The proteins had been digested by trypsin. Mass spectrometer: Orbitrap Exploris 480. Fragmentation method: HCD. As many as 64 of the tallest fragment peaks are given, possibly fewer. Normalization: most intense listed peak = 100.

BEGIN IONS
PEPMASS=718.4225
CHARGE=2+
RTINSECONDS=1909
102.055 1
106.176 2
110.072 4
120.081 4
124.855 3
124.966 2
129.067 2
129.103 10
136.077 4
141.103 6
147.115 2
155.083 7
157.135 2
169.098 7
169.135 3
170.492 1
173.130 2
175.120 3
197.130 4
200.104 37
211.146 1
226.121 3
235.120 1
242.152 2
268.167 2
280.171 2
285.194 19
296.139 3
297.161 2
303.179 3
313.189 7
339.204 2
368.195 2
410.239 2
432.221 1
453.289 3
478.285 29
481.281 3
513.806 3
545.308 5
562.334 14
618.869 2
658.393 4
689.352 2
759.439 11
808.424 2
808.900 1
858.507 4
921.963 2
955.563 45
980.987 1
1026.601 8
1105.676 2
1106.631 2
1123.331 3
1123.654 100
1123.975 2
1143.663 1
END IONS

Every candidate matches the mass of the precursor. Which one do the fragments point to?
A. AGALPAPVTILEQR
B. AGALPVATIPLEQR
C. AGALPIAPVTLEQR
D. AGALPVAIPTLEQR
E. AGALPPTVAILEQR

It is A, AGALPAPVTILEQR. Matching b and y ions: 19 for A, 13 for B, 13 for C, 13 for D and 14 for E.

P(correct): 0.99
Interpreted peaks: y10 at 1123.654 | y8 at 955.563 | b3 at 200.104 | y8^2 at 478.285 | a4 at 285.194 | y10^2 at 562.334 | y6 at 759.439 | y9 at 1026.601 | int(PA) at 169.098 | b4 at 313.189 | int(PA-28) at 141.103 | y4 at 545.308 | y5 at 658.393 | int(PV) at 197.130 | y7 at 858.507 | int(PV-28) at 169.135 | y9^2 at 513.806 | y1 at 175.120 | b6 at 481.281 | y2 at 303.179 | b2 at 129.067 | y11^2 at 618.869 | int(GALP) at 339.204 | int(APV) at 268.167 | y10-17 at 1106.631 | b5 at 410.239 | int(GAL) at 242.152 | int(LP) at 211.146 | y3 at 432.221 | imm. E at 102.055